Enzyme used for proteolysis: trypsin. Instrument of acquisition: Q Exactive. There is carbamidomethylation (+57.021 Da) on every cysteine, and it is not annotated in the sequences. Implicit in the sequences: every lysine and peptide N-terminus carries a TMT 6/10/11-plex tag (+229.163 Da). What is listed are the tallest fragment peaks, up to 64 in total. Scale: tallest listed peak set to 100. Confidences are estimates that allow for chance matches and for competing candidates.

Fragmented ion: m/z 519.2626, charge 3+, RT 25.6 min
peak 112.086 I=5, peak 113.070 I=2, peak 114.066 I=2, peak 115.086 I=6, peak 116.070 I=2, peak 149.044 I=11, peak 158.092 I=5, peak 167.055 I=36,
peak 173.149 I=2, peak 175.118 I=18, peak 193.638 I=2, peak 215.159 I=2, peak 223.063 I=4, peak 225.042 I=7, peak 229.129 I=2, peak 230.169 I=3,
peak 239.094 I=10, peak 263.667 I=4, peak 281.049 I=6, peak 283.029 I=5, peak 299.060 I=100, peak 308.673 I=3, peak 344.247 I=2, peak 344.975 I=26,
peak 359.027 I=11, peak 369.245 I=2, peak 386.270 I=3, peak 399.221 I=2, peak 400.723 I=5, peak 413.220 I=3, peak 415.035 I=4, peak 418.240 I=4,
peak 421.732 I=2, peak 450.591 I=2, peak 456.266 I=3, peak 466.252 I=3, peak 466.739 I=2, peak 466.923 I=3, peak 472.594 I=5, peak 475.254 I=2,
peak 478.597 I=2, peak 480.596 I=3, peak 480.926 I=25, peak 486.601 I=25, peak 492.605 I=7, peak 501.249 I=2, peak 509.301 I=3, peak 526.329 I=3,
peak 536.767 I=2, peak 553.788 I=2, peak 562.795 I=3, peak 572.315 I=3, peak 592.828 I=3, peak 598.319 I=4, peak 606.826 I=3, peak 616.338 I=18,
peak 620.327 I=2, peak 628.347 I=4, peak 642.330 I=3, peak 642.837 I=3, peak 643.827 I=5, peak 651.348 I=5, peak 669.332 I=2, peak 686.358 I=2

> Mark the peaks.
| m/z | ion |
|---|---|
| 112.086 | immonium R-NH3 |
| 158.092 | y1-NH3 |
| 175.118 | y1 |
| 193.638 | b1^2 |
| 229.129 | y2-NH3 |
| 230.169 | tag ion |
| 263.667 | b3-H3PO4^2 |
| 308.673 | y6^2 |
| 386.270 | b1 |
| 418.240 | y4 |
| 421.732 | b5-H3PO4^2 |
| 466.739 | y8^2 |
| 486.601 | parent-H3PO4^3 |
| 501.249 | y9-H3PO4^2 |
| 526.329 | b3-H3PO4 |
| 536.767 | y10-H3PO4^2 |
| 606.826 | b9-H3PO4^2 |
| 616.338 | y6 |
| 686.358 | b4-H3PO4 |

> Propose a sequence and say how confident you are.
{"RAS[Phospho]CRPTTAAR": "secure, 99%"}

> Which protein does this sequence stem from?
Rho guanine nucleotide exchange factor 17 (ARHGEF17, Q96PE2), residues 41 to 51.

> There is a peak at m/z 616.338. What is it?
It is y6 at m/z 616.338: the last 6 residues (PTTAAR), charge 1+.